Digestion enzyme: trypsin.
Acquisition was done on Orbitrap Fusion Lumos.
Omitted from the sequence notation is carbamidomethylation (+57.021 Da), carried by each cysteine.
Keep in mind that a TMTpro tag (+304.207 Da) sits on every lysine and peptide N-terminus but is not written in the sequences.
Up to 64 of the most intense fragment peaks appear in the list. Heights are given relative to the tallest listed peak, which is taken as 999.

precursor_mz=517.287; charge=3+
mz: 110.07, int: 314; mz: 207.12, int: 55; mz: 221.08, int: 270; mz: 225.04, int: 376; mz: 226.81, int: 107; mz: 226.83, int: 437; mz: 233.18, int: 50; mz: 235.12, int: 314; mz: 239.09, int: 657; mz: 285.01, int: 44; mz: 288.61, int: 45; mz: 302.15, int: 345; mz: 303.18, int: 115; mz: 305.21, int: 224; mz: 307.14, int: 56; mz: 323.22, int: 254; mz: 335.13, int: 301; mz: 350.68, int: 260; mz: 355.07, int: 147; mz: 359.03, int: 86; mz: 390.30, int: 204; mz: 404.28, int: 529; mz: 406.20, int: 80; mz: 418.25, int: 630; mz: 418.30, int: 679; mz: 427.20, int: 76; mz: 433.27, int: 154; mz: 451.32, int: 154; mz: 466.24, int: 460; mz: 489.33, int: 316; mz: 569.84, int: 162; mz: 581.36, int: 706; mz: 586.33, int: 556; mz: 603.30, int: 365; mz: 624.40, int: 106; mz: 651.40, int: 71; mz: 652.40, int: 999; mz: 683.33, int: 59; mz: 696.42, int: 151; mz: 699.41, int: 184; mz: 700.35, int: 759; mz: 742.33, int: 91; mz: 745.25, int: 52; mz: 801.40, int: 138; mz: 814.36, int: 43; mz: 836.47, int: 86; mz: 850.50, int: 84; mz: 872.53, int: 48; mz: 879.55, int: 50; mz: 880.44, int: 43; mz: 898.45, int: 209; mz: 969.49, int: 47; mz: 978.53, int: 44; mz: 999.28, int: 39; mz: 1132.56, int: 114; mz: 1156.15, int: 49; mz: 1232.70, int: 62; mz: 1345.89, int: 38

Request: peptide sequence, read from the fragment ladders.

The neutral mass of the precursor (m/z 517.287, 3+) is 1548.839 Da.

For the y series, read from the C-terminus and start from water plus a proton (19.018):
y(n) 303.18: +284.16 = possibly Q + R (order not shown)
y(n) 466.24: +163.06 = Y
y(n) 603.30: +137.06 = H
y(n) 700.35: +97.05 = P
y(n) 801.40: +101.05 = T
y(n) 898.45: +97.05 = P
y(n) 969.49: +71.04 = A
y(n) 1132.56: +163.07 = Y
Last y -> MH+ (whole peptide): 417.29 = L/I with the terminal +304.21

Start at 1.007 (a proton) and follow the b series from the N-terminus:
b1 418.30: +417.29 = L/I with the terminal +304.21
b2 581.36: +163.06 = Y
b3 652.40: +71.04 = A
b5 850.50: +198.10 = possibly P + T (order not shown)

Partial sequence: LYAPTPHY[284.16 Da]. Mass does not tell L from I, so L stands for either.

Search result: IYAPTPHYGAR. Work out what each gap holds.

- GAR: calculated 284.160, observed 284.16
Whole peptide: calculated 1548.837 Da, measured 1548.839.

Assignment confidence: 0.99
Marked peaks:
303.18: y(3) +GAR
466.24: y(4) +Y
603.30: y(5) +H
302.15: y(5)++
700.35: y(6) +P
350.68: y(6)++
801.40: y(7) +T
898.45: y(8) +P
969.49: y(9) +A
1132.56: y(10) +Y
418.30: b(1) +I
581.36: b(2) +Y
652.40: b(3) +A
850.50: b(5) +PT
683.33: y(6)-NH3
880.44: y(8)-H2O
390.30: a(1)
624.40: a(3)
207.12: int PH-CO
235.12: int PH
110.07: imm(H)
305.21: intact tag